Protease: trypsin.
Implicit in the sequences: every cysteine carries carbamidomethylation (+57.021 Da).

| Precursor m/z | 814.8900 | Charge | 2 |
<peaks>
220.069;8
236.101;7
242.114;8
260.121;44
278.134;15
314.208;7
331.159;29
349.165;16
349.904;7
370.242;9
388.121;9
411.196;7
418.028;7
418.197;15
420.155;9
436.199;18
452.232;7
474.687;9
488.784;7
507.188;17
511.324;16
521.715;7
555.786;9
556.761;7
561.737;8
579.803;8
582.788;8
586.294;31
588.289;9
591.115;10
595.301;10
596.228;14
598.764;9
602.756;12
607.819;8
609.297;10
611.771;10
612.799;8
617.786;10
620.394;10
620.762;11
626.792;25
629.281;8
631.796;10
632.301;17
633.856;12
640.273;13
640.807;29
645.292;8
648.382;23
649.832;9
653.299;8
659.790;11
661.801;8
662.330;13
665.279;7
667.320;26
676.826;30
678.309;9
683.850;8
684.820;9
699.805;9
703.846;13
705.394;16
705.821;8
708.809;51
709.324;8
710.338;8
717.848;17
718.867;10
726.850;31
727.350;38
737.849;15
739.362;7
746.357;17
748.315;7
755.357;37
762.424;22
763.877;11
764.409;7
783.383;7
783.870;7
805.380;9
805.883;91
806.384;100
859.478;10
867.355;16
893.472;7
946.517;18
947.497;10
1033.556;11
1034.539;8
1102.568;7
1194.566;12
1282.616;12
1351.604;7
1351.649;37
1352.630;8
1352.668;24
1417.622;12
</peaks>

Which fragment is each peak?
278.13 y(3) | 436.20 y(5) | 596.23 y(6) | 867.36 y(9) | 708.81 y(15)²⁺ | 511.32 b(5) | 648.38 b(6) | 705.39 b(7) | 762.42 b(8) | 859.48 b(9) | 946.52 b(10) | 1033.56 b(11) | 640.81 b(13)²⁺ | 1351.65 b(14) | 726.85 b(15)²⁺ | 755.36 b(16)²⁺ | 260.12 y(3)-H2O | 331.16 y(4)-H2O | 418.20 y(5)-H2O | 699.81 y(15)-H2O²⁺ | 588.29 b(12)-H2O²⁺ | 631.80 b(13)-H2O²⁺ | 632.30 b(13)-NH3²⁺ | 667.32 b(14)-H2O²⁺ | 717.85 b(15)-H2O²⁺ | 746.36 b(16)-H2O²⁺ | 805.88 parent-H2O²⁺ | 806.38 parent-NH3²⁺ | 242.11 internal GPS | 420.16 internal CSAT | 727.35 b(15)²⁺ isotope

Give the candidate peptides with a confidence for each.
* VLGQLHGGPSSCSATGT - 0.99